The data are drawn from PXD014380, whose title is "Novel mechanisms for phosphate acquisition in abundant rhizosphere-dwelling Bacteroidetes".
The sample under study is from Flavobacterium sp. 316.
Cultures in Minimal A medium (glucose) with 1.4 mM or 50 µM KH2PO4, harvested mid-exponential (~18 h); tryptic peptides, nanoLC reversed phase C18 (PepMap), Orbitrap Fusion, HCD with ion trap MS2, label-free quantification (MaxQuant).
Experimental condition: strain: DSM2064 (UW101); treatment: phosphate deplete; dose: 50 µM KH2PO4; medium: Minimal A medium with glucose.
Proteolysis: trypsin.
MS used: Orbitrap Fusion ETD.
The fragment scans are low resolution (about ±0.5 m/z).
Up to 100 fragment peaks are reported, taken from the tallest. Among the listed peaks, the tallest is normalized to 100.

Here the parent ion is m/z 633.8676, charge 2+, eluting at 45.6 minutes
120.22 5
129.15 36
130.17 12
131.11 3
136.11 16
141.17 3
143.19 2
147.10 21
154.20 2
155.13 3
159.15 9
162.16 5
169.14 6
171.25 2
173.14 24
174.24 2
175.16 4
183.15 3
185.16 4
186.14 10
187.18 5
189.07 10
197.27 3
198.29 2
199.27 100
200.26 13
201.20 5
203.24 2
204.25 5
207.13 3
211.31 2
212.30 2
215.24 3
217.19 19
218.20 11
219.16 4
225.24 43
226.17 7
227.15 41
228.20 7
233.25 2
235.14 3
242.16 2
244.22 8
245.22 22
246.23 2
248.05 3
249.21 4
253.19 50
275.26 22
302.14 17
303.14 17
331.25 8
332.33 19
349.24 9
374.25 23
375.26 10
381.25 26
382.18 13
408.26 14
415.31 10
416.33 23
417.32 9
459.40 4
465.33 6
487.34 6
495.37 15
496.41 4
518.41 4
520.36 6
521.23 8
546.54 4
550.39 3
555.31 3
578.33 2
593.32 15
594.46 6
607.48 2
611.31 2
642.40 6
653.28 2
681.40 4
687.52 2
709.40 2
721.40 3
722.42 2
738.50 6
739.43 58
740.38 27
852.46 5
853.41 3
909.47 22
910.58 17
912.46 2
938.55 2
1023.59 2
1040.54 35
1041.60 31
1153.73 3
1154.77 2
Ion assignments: 147.10 y1; 275.26 y2; 332.33 y3; 495.37 y4; 642.40 y5; 739.43 y6; 852.46 y7; 909.47 y8; 1040.54 y9; 1153.73 y10; 227.15 b2; 415.31 b4; 129.15 y1-H2O; 721.40 y6-H2O; 199.27 a2; 120.22 F immonium; 136.11 Y immonium; 496.41 y4 isotope; 740.38 y6 isotope; 853.41 y7 isotope; 1154.77 y10 isotope
Call: LIMGLPFYGKK (0.99)
Mods: none
Formula: C62H99N13O13S
Theoretical neutral mass: 1265.7206 Da
Precursor mass error: +0.0 ppm
Share of listed intensity explained: 41%
Bonds covered: 10 of 10
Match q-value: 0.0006
Precursor neutral mass: 1265.721 Da
Order taken from the database: none